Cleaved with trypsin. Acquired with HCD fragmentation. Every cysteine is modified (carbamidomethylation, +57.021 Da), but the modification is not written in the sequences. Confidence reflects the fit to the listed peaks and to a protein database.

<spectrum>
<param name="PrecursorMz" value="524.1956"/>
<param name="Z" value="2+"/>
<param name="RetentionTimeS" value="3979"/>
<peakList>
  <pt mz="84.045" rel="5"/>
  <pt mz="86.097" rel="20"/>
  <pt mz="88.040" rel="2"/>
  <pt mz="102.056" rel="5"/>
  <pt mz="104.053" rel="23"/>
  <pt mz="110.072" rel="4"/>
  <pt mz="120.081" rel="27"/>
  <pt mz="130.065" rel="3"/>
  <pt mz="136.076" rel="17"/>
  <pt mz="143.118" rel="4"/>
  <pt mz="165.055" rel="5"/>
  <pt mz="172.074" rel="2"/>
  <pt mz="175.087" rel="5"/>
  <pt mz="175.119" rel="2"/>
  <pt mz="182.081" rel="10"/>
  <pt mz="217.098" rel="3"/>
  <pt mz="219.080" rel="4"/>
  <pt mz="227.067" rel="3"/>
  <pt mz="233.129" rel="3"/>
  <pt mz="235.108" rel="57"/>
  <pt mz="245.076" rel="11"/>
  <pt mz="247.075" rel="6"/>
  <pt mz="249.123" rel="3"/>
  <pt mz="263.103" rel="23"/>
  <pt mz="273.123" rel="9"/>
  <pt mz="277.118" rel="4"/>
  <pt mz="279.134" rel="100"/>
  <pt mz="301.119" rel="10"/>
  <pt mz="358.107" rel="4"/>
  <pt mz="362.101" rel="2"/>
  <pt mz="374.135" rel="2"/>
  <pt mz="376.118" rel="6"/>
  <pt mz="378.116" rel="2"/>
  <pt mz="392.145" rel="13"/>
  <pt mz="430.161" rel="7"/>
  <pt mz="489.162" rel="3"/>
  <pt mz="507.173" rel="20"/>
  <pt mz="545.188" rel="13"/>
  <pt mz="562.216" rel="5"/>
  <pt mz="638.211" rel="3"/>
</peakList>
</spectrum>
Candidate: DFEDMMPY
Est. probability: 99%
PTMs: none
Formula: C46H62N8O16S2
Calculated monoisotopic mass: 1046.3725 Da
Mass error: +3.9 ppm
Intensity explained: 78%
Cleavages seen: 6 of 7
Measured neutral mass: 1046.377 Da
Termini: one end was not made by the enzyme
Residues whose order the peaks leave open: D1-F2
Assignments:
y1: 182.081
y2: 279.134
b2: 263.103
b3: 392.145
b4: 507.173
b5: 638.211
b3-H2O: 374.135
b4-H2O: 489.162
a1: 88.040
a2: 235.108
int. DM-CO: 219.080
int. ED-H2O: 227.067
int. ED: 245.076
int. DM: 247.075
int. FE-CO: 249.123
int. FE: 277.118
int. EDM-H2O: 358.107
int. EDM: 376.118
int. DMM: 378.116
Imm-E-H2O: 84.045
Imm-E: 102.056
Imm-M: 104.053
Imm-F: 120.081
Imm-Y: 136.076